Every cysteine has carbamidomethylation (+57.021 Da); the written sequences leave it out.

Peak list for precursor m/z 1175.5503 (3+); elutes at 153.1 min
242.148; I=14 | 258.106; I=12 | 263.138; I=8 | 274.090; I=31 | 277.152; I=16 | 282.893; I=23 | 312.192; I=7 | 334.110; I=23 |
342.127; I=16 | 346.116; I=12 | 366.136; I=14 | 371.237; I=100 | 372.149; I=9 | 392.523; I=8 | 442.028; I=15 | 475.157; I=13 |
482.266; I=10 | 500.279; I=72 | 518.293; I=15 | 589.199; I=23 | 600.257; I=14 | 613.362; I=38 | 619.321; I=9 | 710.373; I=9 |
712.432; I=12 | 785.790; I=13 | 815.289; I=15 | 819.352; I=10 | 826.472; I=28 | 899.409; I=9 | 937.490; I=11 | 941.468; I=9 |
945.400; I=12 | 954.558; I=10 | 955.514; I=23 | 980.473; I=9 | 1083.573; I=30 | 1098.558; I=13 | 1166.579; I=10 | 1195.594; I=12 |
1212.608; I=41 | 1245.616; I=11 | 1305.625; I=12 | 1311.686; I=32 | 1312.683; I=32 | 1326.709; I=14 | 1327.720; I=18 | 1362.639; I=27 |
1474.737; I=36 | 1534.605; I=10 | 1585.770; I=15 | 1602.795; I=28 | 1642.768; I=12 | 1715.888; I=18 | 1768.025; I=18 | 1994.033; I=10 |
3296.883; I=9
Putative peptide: GCQENPEDFNGWVYLLQYVEQENVLEPVR
Estimated probability: 99%
Precursor mass error: -1.8 ppm | Share of listed intensity explained: 63% | Bonds covered: 16 of 28 | Protein match: Pre-mRNA-processing factor 39 (PRPF39, A0A671YNW2) | Location: 196-224 | Organism: Sparus aurata | Neutral mass: 3523.629 Da
Peak identities: 371.24 -> y_3, 500.28 -> y_4, 1212.61 -> y_10, 613.36 -> y_5, 1474.74 -> y_12, 1312.68 -> y_11 isotope, 1311.69 -> y_11, 1083.57 -> y_9, 826.47 -> y_7, 1602.80 -> y_13, 589.20 -> b_5, 955.51 -> y_8, 1715.89 -> y_14, 342.13 -> internal PED, 277.15 -> internal YL, 1585.77 -> y_13-NH3, 518.29 -> internal YLLQ, 815.29 -> b_7, 242.15 -> internal LQ, 475.16 -> b_4, 712.43 -> y_6, 346.12 -> b_3, 258.11 -> internal QE, 1195.59 -> y_10-NH3, 482.27 -> y_4-H2O, 372.15 -> internal QEN, 263.14 -> internal VY

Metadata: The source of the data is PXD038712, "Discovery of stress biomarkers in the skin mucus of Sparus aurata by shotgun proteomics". The sample was prepared from Sparus aurata. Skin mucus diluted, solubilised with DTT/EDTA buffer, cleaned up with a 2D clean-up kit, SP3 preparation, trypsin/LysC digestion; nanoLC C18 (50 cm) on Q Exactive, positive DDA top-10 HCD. Sample conditions: material: skin mucus; treatment: hypoxia. Peptides were produced with trypsin as the protease. The instrument in this experiment was Q Exactive.